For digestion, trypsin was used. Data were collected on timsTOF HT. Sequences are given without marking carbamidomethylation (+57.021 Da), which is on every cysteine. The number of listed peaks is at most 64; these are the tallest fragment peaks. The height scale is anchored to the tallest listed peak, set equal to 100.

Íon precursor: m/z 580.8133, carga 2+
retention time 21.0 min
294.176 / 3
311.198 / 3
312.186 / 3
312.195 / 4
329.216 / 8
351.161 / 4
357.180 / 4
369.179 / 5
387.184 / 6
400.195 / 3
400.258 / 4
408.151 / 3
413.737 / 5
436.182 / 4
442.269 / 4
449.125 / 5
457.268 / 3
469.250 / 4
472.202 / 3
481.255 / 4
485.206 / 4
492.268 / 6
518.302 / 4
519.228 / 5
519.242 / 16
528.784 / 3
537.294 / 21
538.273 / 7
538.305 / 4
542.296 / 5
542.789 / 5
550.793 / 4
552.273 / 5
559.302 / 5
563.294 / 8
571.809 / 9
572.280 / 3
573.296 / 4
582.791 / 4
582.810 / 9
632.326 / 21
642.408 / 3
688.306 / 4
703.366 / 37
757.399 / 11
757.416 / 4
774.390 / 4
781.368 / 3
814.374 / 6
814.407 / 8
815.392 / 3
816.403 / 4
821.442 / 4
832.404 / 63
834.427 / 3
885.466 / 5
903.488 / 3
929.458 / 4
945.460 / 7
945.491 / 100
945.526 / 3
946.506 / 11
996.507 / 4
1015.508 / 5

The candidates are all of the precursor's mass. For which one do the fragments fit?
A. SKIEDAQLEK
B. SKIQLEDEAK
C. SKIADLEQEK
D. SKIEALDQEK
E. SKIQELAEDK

SKIEALDQEK, choice D. Count the b and y ions that match: 7 for A, 5 for B, 7 for C, 9 for D and 5 for E.

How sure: secure
Explained peaks:
312.195,b_3-17
329.216,b_3
357.180,int(LDQ)
387.184,y_3-17
442.269,int(KIEA)
519.242,y_4
528.784,y_9-17^2
537.294,y_9^2
571.809,parent-18^2
632.326,y_5
703.366,y_6
757.416,b_7
814.407,y_7-18
815.392,y_7-17
832.404,y_7
885.466,b_8
945.491,y_8
996.507,b_9-18